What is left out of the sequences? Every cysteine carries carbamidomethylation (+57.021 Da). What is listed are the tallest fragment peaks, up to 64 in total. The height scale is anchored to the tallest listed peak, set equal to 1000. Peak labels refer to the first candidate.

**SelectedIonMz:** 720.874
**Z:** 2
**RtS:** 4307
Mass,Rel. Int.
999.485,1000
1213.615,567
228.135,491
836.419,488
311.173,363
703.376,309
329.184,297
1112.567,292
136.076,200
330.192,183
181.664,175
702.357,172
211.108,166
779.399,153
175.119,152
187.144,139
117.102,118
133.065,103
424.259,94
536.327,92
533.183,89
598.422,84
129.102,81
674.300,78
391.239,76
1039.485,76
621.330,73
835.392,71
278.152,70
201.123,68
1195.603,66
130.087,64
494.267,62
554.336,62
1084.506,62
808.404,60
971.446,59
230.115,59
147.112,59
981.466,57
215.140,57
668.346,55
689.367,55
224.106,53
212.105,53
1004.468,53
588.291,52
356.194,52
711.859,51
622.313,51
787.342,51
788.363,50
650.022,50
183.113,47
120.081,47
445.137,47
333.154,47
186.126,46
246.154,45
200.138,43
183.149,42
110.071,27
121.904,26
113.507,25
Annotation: 129.102 = y(1)-H2O, 130.087 = y(1)-NH3, 136.076 = immonium Y, 147.112 = y(1), 187.144 = internal TI-CO, 200.138 = a(2), 211.108 = b(2)-NH3, 212.105 = internal QT-H2O, 215.140 = internal TI, 228.135 = b(2), 230.115 = internal QT, 278.152 = y(2), 311.173 = b(3)-H2O, 329.184 = b(3), 391.239 = y(3), 424.259 = b(4)-H2O, 621.330 = y(5), 779.399 = y(7), 836.419 = y(8), 981.466 = y(9)-H2O, 999.485 = y(9), 1112.567 = y(10), 1195.603 = y(11)-H2O, 1213.615 = y(11)
Best candidate: VQTIYGGTTEIMK - 0.99
Mods: none
Chemical formula: C63H105N15O21S
Explained intensity: 62%
Cleavages seen: 9 of 12
Protein: Probable acyl-CoA dehydrogenase FadE20 (fadE20, O33229)
Location: 365-377
Taxon: Mycobacterium tuberculosis
Observed mass: 1439.733 Da

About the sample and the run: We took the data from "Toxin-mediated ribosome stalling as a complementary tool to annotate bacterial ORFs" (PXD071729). The sample analysed here came from Mycobacterium tuberculosis H37Rv. Digestion: trypsin. Acquisition was done on Orbitrap Eclipse.